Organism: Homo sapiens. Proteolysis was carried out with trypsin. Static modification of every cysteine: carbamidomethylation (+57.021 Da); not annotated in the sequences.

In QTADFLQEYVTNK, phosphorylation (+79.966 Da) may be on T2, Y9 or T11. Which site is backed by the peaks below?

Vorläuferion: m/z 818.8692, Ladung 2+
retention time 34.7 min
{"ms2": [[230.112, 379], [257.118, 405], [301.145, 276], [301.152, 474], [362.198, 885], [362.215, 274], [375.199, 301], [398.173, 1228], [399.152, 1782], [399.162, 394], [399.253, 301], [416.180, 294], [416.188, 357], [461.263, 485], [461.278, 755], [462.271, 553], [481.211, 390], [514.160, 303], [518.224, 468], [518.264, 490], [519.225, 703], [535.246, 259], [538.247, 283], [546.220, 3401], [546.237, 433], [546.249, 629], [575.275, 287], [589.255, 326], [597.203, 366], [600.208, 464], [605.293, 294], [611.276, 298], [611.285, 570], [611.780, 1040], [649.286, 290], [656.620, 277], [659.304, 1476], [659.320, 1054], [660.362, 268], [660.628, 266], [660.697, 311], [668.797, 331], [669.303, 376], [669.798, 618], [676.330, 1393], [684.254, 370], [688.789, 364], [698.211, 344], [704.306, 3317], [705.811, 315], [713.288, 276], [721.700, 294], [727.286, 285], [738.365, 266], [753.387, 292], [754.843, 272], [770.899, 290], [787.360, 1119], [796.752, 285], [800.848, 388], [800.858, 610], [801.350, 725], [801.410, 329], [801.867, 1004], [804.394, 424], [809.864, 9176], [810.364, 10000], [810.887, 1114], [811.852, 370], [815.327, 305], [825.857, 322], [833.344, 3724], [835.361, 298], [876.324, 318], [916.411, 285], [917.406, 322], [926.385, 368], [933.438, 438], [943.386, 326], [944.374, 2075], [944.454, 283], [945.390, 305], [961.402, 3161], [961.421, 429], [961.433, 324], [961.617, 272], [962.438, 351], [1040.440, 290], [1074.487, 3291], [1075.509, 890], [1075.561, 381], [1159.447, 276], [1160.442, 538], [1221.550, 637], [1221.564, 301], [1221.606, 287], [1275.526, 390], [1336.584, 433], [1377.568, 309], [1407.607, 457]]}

Compatible with y3 at 362.198, y4 at 461.278 and b10 at 1275.526: Y9. Not compatible: T11. There is a fit between y5 at 704.306, y6 at 833.344 and y8 at 1074.487 and Y9, and none between y5 at 704.306, y6 at 833.344 and y8 at 1074.487 and T2. Result: site Y9, QTADFLQEY[Phospho]VTNK.

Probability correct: 0.99
Interpreted peaks: 230.112 = b2, 301.152 = b3, 362.198 = y3, 398.173 = b4-H2O, 399.152 = b4-NH3, 416.180 = b4, 461.278 = y4, 481.211 = y7²⁺, 518.264 = internal-FLQE, 546.220 = b5-NH3, 600.208 = internal-QEY[Phospho]V, 611.285 = y9²⁺, 659.304 = b6-NH3, 668.797 = y10²⁺, 669.303 = y10²⁺ iso1, 676.330 = b6, 704.306 = y5, 754.843 = y12²⁺, 787.360 = b7-NH3, 804.394 = b7, 809.864 = prec-H2O²⁺, 810.364 = prec-NH3²⁺, 815.327 = y6-H2O, 833.344 = y6, 916.411 = b8-NH3, 917.406 = b8-NH3 iso1, 933.438 = b8, 943.386 = y7-H2O, 944.374 = y7-NH3, 961.402 = y7, 1074.487 = y8, 1159.447 = b9-NH3, 1221.550 = y9, 1275.526 = b10, 1336.584 = y10, 1407.607 = y11